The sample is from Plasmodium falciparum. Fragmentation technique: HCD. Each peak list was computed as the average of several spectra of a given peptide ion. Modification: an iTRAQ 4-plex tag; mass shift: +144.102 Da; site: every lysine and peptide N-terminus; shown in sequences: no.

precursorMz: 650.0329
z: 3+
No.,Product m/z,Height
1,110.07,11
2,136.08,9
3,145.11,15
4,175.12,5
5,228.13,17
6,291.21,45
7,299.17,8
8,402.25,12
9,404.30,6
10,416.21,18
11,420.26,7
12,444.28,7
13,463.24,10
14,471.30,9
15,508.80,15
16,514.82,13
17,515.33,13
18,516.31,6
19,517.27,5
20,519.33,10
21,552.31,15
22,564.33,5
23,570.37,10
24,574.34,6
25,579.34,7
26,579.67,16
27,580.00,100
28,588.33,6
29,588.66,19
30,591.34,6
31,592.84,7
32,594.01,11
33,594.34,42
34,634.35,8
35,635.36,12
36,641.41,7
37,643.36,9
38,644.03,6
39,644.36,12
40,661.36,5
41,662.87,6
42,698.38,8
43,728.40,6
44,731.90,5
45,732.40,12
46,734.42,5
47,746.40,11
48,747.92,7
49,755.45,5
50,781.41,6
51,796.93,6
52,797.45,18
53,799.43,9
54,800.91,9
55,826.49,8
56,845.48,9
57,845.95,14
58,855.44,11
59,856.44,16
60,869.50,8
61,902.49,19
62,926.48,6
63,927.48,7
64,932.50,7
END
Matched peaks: intact tag (145.11), y1 (175.12), b5^2 (444.28), b6^2 (508.80), y4 (516.31), b7^2 (552.31), b8-H2O^2 (592.84), b9-H2O^2 (643.36), p-H2O^3 (644.03), p-NH3^3 (644.36), y6-H2O (728.40), y11^2 (731.90), y6 (746.40), b11^2 (781.41), y7 (845.48), y13^2 (845.95), y8 (932.50)
First choice: IVEKEESVTEEIVR
Certainty: near certain, 99%
Molecular formula: C79[13C]6H146N20[15N]2O29
Explained intensity: 20%
Bonds covered: 9 of 13